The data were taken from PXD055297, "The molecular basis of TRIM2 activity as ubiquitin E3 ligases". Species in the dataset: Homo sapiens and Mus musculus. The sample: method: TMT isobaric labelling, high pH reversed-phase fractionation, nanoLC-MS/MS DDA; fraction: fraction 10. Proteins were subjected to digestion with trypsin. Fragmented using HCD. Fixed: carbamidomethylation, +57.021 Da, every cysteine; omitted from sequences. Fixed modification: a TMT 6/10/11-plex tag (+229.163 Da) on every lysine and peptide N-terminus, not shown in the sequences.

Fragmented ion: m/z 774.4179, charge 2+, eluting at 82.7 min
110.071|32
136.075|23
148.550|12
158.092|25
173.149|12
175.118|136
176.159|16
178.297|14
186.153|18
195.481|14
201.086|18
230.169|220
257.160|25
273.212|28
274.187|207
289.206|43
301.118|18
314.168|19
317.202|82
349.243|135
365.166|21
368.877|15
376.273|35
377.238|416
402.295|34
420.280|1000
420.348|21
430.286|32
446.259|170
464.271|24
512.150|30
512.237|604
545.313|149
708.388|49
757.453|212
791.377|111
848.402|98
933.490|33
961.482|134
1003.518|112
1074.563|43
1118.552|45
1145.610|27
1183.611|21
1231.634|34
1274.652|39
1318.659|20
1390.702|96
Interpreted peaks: 175.118: y1 | 274.187: y2 | 757.453: y7 | 1003.518: y9 | 1118.552: y10 | 1231.634: y11 | 317.202: b1 | 430.286: b2 | 545.313: b3 | 791.377: b5 | 848.402: b6 | 961.482: b7 | 1074.563: b8 | 1145.610: b9 | 1274.652: b10 | 158.092: y1-NH3 | 257.160: y2-NH3 | 289.206: a1 | 402.295: a2 | 933.490: a7 | 314.168: int(IAE) | 230.169: whole tag
Likeliest peptide: SLDMDGIIAEVR (prob. 0.99)
Modified residues: only the fixed ones
Calculated mass: 1546.8228 Da
Precursor error: -1.0 ppm
Bond coverage: 10 of 11
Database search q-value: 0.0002
Neutral mass: 1546.821 Da